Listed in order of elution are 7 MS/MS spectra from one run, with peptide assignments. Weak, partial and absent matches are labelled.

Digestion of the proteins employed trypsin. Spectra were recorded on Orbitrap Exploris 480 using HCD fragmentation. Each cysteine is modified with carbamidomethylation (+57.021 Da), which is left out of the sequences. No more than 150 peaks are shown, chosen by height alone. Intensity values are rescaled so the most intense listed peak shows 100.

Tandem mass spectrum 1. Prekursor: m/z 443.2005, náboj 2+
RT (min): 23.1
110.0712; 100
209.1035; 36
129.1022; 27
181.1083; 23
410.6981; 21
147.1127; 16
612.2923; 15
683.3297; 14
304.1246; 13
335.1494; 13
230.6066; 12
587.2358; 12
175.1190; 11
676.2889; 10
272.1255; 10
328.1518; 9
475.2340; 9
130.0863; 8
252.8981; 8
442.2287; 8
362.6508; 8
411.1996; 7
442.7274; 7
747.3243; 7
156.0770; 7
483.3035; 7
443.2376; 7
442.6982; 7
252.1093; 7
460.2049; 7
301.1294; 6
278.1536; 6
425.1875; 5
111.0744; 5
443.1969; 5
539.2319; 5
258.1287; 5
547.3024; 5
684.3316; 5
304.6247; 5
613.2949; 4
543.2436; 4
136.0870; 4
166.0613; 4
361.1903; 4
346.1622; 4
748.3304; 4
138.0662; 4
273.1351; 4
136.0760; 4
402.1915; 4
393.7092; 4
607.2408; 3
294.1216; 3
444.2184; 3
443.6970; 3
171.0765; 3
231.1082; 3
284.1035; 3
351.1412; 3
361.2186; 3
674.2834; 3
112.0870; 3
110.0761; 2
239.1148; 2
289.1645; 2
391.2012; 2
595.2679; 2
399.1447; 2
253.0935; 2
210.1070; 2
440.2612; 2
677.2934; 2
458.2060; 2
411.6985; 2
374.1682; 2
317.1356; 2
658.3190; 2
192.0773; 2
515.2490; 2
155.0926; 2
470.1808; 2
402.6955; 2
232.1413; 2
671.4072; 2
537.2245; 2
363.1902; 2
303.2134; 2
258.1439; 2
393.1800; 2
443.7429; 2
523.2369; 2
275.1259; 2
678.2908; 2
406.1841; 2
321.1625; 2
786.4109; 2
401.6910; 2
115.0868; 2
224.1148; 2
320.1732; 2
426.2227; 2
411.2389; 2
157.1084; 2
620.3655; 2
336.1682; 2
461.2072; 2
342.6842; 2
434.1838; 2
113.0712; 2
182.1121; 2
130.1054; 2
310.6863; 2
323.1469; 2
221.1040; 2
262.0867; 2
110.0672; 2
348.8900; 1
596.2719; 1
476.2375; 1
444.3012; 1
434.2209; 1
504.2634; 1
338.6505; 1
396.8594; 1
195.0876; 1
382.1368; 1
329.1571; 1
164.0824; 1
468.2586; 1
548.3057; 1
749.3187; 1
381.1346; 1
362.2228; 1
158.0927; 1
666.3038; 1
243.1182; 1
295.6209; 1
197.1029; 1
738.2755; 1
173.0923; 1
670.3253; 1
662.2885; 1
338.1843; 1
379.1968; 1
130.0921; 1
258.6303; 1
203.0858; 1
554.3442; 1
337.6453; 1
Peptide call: HAHNM[Oxidation]MK picked at isotope +1
Certainty: very high
Peaks accounted for: 110.0712 imm(H), 209.1035 b2, 129.1022 y1-18, 181.1083 a2, 410.6981 parent-64^2, 147.1127 y1, 612.2923 y5-64, 683.3297 y6-64, 304.1246 b5^2, 230.6066 b4^2, 676.2889 y5, 328.1518 b3-18, 475.2340 y4-64, 130.0863 y1-17, 411.1996 parent-64^2 iso1, 747.3243 y6, 442.6982 parent^2, 252.1093 internal HN, 460.2049 b4, 278.1536 y2, 425.1875 y3, 111.0744 imm(H) iso1, 443.1969 parent^2 iso1, 539.2319 y4, 684.3316 y6-64 iso1, 304.6247 b5^2 iso1, 613.2949 y5-64 iso1, 543.2436 b5-64, 361.1903 y3-64, 346.1622 b3, 748.3304 y6 iso1, 607.2408 b5, 443.6970 parent^2 iso2, 231.1082 b4^2 iso1, 674.2834 b6-64, 399.1447 internal HNM[Oxidation], 210.1070 b2 iso1, 677.2934 y5 iso1, 411.6985 parent-64^2 iso2, 374.1682 y6^2, 470.1808 internal AHNM[Oxidation], 678.2908 y5 iso2, 224.1148 internal HN-28, 461.2072 b4 iso1, 434.1838 parent-17^2, 182.1121 a2 iso1, 130.1054 y1-18 iso1, 323.1469 internal AHN, 262.0867 internal NM[Oxidation], 476.2375 y4-64 iso1, 338.6505 y5^2, 329.1571 b3-18 iso1, 738.2755 b6

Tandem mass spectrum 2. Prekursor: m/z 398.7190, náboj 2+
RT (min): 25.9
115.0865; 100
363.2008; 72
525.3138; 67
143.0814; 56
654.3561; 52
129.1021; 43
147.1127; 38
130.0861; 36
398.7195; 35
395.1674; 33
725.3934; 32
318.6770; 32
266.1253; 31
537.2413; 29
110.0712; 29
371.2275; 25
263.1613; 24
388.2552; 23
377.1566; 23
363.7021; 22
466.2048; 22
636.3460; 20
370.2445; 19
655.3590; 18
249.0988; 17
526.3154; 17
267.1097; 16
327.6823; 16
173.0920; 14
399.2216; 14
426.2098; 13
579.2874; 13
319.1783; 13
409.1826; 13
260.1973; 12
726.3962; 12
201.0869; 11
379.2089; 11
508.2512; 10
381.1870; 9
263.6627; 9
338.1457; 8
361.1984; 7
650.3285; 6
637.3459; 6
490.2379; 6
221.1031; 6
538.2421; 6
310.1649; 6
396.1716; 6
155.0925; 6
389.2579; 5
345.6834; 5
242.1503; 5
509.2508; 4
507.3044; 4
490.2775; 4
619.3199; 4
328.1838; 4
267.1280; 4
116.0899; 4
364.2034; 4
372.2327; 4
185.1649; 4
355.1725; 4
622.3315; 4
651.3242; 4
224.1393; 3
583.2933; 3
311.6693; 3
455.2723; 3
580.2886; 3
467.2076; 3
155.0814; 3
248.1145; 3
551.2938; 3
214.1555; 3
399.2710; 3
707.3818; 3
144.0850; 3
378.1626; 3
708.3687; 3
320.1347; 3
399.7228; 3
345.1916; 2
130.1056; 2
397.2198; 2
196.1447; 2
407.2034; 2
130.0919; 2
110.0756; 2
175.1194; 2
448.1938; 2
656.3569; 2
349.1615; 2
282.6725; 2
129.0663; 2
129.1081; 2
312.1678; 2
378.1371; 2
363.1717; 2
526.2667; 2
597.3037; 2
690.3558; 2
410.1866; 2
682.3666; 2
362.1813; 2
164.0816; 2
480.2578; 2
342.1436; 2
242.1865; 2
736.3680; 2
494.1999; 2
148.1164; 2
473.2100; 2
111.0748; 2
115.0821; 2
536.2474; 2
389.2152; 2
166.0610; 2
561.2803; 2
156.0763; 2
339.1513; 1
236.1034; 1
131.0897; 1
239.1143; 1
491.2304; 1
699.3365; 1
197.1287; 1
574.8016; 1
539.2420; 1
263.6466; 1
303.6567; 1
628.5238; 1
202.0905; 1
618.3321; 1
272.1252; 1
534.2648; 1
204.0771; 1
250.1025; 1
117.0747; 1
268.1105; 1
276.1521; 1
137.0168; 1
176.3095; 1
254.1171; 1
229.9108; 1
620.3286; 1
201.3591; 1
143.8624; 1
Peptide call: AAEHQLK
Certainty: very high
Peaks accounted for: 115.0865 a2, 363.2008 y6^2, 525.3138 y4, 143.0814 b2, 654.3561 y5, 129.1021 y1-18, 147.1127 y1, 130.0861 y1-17, 398.7195 parent^2, 395.1674 internal EHQ, 725.3934 y6, 318.6770 y5-18^2, 266.1253 internal HQ, 537.2413 b5, 110.0712 imm(H), 371.2275 y3-17, 263.1613 y4^2, 388.2552 y3, 377.1566 internal EHQ-18, 363.7021 y6^2 iso1, 466.2048 internal AEHQ, 636.3460 y5-18, 370.2445 y3-18, 655.3590 y5 iso1, 249.0988 internal EH-18, 526.3154 y4 iso1, 267.1097 internal EH, 327.6823 y5^2, 173.0920 internal AE-28, 399.2216 parent^2 iso1, 319.1783 y5-18^2 iso1, 409.1826 b4, 260.1973 y2, 726.3962 y6 iso1, 201.0869 internal AE, 379.2089 internal HQL, 508.2512 internal EHQL, 381.1870 a4, 263.6627 y4^2 iso1, 338.1457 internal AEH, 650.3285 b6, 637.3459 y5-18 iso1, 538.2421 b5 iso1, 396.1716 internal EHQ iso1, 389.2579 y3 iso1, 242.1503 internal QL, 509.2508 internal EHQL iso1, 507.3044 y4-18, 328.1838 y5^2 iso1, 267.1280 internal HQ iso1, 116.0899 a2 iso1, 364.2034 y6^2 iso2, 372.2327 y3-17 iso1, 622.3315 a6, 467.2076 internal AEHQ iso1, 214.1555 internal QL-28, 707.3818 y6-18, 144.0850 b2 iso1, 378.1626 internal EHQ-18 iso1, 708.3687 y6-17, 320.1347 internal AEH-18, 399.7228 parent^2 iso2, 656.3569 y5 iso2, 410.1866 b4 iso1, 242.1865 y2-18, 148.1164 y1 iso1, 111.0748 imm(H) iso1, 339.1513 internal AEH iso1, 131.0897 y1-17 iso1, 239.1143 internal EH-28, 539.2420 b5 iso2, 202.0905 internal AE iso1, 272.1252 b3, 250.1025 internal EH-18 iso1, 268.1105 internal EH iso1

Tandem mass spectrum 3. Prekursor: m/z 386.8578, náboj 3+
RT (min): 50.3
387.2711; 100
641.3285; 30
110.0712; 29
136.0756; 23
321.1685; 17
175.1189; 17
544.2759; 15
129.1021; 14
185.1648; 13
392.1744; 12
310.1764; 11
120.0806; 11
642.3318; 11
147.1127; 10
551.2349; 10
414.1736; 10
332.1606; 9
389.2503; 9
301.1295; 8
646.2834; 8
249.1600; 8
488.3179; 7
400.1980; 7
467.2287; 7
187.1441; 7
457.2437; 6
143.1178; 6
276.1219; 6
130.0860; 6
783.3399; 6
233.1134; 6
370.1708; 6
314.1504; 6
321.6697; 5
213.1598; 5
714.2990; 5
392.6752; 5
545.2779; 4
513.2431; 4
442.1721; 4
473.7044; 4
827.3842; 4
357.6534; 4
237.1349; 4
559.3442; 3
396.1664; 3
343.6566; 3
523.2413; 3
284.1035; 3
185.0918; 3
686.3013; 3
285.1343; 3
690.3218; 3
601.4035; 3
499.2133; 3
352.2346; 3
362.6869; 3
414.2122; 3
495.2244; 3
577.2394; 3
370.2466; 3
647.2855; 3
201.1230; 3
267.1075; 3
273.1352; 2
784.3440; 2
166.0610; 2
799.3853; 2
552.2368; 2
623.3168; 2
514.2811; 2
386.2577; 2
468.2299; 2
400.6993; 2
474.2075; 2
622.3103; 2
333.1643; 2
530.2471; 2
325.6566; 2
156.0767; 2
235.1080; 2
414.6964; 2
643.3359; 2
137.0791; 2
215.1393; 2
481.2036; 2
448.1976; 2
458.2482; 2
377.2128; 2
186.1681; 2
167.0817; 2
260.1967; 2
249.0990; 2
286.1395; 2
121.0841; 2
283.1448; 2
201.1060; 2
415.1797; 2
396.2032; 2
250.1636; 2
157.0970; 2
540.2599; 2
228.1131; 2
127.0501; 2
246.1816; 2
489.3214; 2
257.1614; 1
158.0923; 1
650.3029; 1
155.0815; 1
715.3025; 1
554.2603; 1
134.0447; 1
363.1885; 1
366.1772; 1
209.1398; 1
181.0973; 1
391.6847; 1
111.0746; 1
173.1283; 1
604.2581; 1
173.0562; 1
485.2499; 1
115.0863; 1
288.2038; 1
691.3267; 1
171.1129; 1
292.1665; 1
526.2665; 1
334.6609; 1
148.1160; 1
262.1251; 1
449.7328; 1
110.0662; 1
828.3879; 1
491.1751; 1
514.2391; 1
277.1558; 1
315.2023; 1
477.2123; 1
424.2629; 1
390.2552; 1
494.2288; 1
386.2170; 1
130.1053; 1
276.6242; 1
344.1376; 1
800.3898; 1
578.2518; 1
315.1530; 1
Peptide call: VLYHFEHVD
Certainty: very high
Peaks accounted for: 110.0712 imm(H), 136.0756 imm(Y), 185.1648 a2, 392.1744 y6^2, 120.0806 imm(F), 551.2349 internal HFEH, 414.1736 internal HFE, 646.2834 y5, 783.3399 y6, 233.1134 y2, 370.1708 y3, 213.1598 b2, 392.6752 y6^2 iso1, 513.2431 internal FEHV, 473.7044 y7^2, 396.1664 internal HFE-18, 499.2133 y4, 414.2122 internal LYH, 577.2394 internal YHFE, 647.2855 y5 iso1, 784.3440 y6 iso1, 552.2368 internal HFEH iso1, 474.2075 y7^2 iso1, 530.2471 y8^2, 137.0791 imm(Y) iso1, 481.2036 y4-18, 448.1976 internal YHF, 186.1681 a2 iso1, 121.0841 imm(F) iso1, 415.1797 internal HFE iso1, 134.0447 y1, 366.1772 internal EHV, 111.0746 imm(H) iso1

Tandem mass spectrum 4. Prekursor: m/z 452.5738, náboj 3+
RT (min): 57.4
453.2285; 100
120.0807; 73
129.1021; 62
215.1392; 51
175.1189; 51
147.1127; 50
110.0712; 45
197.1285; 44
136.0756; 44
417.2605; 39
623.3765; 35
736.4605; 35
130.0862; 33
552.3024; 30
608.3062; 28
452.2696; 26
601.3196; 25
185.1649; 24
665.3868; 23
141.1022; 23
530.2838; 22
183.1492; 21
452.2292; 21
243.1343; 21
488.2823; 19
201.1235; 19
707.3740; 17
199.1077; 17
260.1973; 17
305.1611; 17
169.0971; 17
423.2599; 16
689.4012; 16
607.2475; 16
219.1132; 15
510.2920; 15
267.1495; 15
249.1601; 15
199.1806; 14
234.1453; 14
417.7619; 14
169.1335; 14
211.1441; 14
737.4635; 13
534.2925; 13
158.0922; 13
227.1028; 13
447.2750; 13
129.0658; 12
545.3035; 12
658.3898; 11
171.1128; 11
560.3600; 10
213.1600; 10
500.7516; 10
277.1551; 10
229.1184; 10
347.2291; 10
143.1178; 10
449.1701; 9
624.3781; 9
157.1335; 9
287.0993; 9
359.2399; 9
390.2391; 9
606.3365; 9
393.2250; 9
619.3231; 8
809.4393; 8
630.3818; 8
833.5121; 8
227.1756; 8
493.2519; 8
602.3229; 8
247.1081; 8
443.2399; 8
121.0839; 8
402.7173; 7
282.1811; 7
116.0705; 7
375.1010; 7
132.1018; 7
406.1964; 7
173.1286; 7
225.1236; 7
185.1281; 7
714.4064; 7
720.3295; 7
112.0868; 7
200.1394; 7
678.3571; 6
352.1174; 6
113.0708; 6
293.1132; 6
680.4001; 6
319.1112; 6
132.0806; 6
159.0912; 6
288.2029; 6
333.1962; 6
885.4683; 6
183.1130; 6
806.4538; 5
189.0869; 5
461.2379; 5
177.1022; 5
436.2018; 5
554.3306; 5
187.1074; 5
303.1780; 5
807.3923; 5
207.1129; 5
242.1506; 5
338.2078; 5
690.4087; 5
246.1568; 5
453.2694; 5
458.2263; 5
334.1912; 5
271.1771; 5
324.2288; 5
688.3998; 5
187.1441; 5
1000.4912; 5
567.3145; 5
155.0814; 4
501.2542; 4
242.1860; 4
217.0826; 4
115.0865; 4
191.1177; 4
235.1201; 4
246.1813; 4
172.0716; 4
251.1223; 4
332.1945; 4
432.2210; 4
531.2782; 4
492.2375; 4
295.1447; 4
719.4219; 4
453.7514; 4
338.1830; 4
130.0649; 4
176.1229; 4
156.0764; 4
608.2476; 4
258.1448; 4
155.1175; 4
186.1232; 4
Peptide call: EILDGNLAHFAR
Certainty: very high
Peaks accounted for: 120.0807 imm(F), 215.1392 a2, 175.1189 y1, 110.0712 imm(H), 601.3196 y5, 530.2838 y4, 243.1343 b2, 158.0922 y1-17, 500.7516 y9^2, 287.0993 internal DGN, 393.2250 y3, 602.3229 y5 iso1, 443.2399 y8^2, 121.0839 imm(F) iso1, 225.1236 b2-18, 714.4064 y6, 112.0868 imm(R-17), 678.3571 parent^2, 885.4683 y8, 338.2078 b3-18, 246.1568 y2, 1000.4912 y9, 501.2542 y9^2 iso1, 492.2375 y9-17^2, 176.1229 y1 iso1

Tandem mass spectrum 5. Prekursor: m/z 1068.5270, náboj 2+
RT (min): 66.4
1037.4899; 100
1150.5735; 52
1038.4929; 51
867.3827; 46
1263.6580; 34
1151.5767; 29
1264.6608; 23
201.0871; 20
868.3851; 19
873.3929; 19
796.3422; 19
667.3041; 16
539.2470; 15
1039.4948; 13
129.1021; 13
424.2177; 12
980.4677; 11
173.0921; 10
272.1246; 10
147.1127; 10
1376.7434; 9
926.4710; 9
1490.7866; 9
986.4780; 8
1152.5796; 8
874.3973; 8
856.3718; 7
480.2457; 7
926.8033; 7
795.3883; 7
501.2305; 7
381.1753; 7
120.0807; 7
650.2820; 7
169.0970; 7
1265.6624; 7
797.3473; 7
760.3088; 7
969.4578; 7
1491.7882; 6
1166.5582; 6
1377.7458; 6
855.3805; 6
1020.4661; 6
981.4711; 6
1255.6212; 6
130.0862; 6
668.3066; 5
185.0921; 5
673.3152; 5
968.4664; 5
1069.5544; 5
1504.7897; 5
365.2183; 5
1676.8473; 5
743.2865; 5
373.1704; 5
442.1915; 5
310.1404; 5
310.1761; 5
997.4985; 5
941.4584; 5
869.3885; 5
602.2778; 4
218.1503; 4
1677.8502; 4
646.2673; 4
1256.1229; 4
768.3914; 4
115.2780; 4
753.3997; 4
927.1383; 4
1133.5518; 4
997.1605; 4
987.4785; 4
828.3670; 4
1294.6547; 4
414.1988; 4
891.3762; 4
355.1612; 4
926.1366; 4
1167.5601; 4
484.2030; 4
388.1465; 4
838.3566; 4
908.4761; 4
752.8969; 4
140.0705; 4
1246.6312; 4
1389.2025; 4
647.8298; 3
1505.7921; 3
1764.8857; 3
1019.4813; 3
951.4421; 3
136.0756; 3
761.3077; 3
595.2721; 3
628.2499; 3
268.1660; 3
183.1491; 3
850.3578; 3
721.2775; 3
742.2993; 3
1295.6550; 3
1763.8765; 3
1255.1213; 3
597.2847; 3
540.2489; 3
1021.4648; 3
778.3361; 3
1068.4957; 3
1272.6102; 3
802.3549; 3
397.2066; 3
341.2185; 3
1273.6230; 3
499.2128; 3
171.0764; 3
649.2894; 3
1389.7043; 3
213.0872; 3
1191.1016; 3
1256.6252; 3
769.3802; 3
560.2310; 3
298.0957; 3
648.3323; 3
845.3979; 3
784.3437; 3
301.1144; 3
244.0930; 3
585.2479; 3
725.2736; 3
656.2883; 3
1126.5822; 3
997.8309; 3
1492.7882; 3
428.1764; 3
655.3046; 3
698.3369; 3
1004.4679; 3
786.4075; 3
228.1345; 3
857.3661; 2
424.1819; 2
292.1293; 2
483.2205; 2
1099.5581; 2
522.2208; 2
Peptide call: AEATSGENLLIGIAEQDNYK
Certainty: very high
Peaks accounted for: 1037.4899 y9, 1150.5735 y10, 1038.4929 y9 iso1, 867.3827 y7, 1263.6580 y11, 1151.5767 y10 iso1, 1264.6608 y11 iso1, 201.0871 b2, 868.3851 y7 iso1, 873.3929 b9, 796.3422 y6, 667.3041 y5, 539.2470 y4, 1039.4948 y9 iso2, 129.1021 y1-18, 424.2177 y3, 980.4677 y8, 173.0921 a2, 272.1246 b3, 147.1127 y1, 1376.7434 y12, 1490.7866 y13, 986.4780 b10, 1152.5796 y10 iso2, 874.3973 b9 iso1, 856.3718 b9-17, 650.2820 y5-17, 1265.6624 y11 iso2, 797.3473 y6 iso1, 760.3088 b8, 969.4578 b10-17, 1491.7882 y13 iso1, 1377.7458 y12 iso1, 855.3805 b9-18, 1020.4661 y9-17, 981.4711 y8 iso1, 130.0862 y1-17, 668.3066 y5 iso1, 968.4664 b10-18, 1676.8473 y15, 743.2865 b8-17, 373.1704 b4, 442.1915 b5-18, 310.1761 y2, 869.3885 y7 iso2, 1677.8502 y15 iso1, 646.2673 b7, 1133.5518 y10-17, 987.4785 b10 iso1, 414.1988 internal GENL, 355.1612 b4-18, 388.1465 internal SGEN, 1246.6312 y11-17, 1764.8857 y16 iso1, 1019.4813 y9-18, 136.0756 imm(Y), 761.3077 b8 iso1, 850.3578 y7-17, 742.2993 b8-18, 1763.8765 y16, 540.2489 y4 iso1, 1021.4648 y9-17 iso1, 778.3361 y6-18, 341.2185 internal NLL, 499.2128 b6-18, 649.2894 y5-18, 845.3979 a9, 301.1144 internal GEN, 244.0930 internal EN, 1492.7882 y13 iso2, 228.1345 internal NL, 1099.5581 b11, 522.2208 y4-17

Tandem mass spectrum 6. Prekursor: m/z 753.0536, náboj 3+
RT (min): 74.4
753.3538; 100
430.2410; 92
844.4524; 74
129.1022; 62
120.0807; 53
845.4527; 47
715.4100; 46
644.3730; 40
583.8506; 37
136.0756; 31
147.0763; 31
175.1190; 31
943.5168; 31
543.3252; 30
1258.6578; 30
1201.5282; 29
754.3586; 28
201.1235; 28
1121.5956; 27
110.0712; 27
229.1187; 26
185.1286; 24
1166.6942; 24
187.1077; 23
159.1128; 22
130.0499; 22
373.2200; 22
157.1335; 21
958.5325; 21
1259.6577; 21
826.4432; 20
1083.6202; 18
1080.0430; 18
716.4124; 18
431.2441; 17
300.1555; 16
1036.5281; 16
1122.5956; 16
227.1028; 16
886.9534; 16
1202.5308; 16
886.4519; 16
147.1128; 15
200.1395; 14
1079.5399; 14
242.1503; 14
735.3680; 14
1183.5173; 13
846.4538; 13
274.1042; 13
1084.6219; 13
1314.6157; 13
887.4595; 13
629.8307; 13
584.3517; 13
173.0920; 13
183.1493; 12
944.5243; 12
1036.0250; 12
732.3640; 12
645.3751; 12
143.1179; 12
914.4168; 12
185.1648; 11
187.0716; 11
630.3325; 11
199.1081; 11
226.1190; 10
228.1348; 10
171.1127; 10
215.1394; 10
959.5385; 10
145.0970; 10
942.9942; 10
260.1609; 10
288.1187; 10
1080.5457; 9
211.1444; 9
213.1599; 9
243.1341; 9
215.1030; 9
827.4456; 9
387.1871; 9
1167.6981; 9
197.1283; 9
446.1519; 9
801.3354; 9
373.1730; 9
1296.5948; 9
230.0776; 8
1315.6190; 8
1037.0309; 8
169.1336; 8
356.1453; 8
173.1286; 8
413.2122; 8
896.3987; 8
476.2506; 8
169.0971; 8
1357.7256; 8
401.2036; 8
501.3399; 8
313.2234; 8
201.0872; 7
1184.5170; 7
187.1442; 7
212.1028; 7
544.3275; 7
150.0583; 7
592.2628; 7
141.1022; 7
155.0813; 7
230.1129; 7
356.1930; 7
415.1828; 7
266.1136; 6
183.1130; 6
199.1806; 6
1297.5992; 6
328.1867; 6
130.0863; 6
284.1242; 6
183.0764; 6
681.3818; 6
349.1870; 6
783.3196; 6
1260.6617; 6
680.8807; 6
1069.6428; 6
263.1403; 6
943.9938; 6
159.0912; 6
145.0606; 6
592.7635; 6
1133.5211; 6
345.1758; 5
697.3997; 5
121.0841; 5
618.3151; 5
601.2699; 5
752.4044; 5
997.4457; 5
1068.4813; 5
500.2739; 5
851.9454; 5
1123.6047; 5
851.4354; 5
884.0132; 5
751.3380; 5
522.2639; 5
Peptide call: VSGEIADDLVHYLLNSEQVR
Certainty: very high
Peaks accounted for: 136.0756 imm(Y), 175.1190 y1, 1258.6578 y10, 1121.5956 y9, 110.0712 imm(H), 187.1077 b2, 159.1128 a2, 958.5325 y8, 1259.6577 y10 iso1, 1080.0430 y19^2 iso1, 1036.5281 y18^2 iso1, 1122.5956 y9 iso1, 886.9534 y15^2 iso1, 886.4519 y15^2, 1079.5399 y19^2, 887.4595 y15^2 iso2, 629.8307 y10^2, 1036.0250 y18^2, 732.3640 y6, 630.3325 y10^2 iso1, 226.1190 b3-18, 959.5385 y8 iso1, 942.9942 y16^2, 1080.5457 y19^2 iso2, 373.1730 b4, 1037.0309 y18^2 iso2, 169.0971 b2-18, 1357.7256 y11, 1260.6617 y10 iso2, 345.1758 a4, 618.3151 y5, 1123.6047 y9 iso2

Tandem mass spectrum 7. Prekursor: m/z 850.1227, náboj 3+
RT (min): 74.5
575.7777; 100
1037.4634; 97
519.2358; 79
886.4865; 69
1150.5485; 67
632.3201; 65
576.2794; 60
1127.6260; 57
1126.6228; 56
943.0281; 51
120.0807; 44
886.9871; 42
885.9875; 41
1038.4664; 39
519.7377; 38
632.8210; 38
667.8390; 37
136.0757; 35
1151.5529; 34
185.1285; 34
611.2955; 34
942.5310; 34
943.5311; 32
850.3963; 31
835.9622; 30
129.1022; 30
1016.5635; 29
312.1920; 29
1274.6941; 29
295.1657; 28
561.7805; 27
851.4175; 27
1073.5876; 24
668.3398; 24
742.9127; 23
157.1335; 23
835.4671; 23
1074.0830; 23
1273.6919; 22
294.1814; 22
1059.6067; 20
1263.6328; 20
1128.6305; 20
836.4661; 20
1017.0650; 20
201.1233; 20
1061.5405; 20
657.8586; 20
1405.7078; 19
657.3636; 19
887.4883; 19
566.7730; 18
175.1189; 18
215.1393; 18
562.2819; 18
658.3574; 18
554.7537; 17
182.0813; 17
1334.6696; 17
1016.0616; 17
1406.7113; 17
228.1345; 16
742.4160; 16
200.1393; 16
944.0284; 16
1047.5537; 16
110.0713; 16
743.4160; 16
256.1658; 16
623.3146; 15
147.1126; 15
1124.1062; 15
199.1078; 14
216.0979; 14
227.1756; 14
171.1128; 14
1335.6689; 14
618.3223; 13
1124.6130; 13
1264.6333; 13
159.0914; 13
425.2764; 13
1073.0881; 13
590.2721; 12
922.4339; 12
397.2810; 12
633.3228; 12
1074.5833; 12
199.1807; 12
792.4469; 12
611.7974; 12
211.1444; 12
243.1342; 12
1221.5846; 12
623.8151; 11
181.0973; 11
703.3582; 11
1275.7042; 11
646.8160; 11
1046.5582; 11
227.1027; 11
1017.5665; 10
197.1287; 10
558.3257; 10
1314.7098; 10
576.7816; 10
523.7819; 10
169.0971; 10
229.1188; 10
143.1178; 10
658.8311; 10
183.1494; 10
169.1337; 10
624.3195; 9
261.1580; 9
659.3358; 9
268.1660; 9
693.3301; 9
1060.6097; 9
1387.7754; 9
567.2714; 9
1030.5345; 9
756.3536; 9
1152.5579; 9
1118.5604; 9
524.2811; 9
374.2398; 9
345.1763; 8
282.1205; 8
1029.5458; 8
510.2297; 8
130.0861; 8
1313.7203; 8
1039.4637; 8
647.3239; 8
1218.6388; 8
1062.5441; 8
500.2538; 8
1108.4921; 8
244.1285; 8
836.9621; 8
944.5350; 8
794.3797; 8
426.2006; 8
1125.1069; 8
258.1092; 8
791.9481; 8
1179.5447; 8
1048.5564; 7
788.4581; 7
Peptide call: LGMTN[Deamidated]FLTSVGLPAVPQMVYRPR
Certainty: moderate
Next best: LGMTNFLTSVGLPAVPQMVYRPR picked at isotope +1 (very low)
Deamidation and a 13C precursor both add about 1 Da.
Peaks accounted for, taking the likeliest candidate: 886.4865 y16^2 iso1, 943.0281 y17^2 iso1, 120.0807 imm(F), 886.9871 y16^2 iso2, 885.9875 y16^2, 136.0757 imm(Y), 942.5310 y17^2, 943.5311 y17^2 iso2, 835.9622 y15^2 iso1, 1016.5635 y18^2 iso1, 1073.5876 y19^2, 742.9127 y13^2 iso1, 835.4671 y15^2, 1074.0830 y19^2 iso1, 836.4661 y15^2 iso2, 1017.0650 y18^2 iso2, 657.3636 y11^2, 887.4883 y16^2 iso3, 175.1189 y1, 1016.0616 y18^2, 742.4160 y13^2, 944.0284 y17^2 iso3, 743.4160 y13^2 iso2, 1124.1062 y20^2, 171.1128 b2, 1124.6130 y20^2 iso1, 1074.5833 y19^2 iso2, 792.4469 y14^2 iso1, 1046.5582 y8, 1017.5665 y18^2 iso3, 523.7819 y8^2, 143.1178 a2, 524.2811 y8^2 iso1, 1313.7203 y11, 836.9621 y15^2 iso3, 1125.1069 y20^2 iso2, 791.9481 y14^2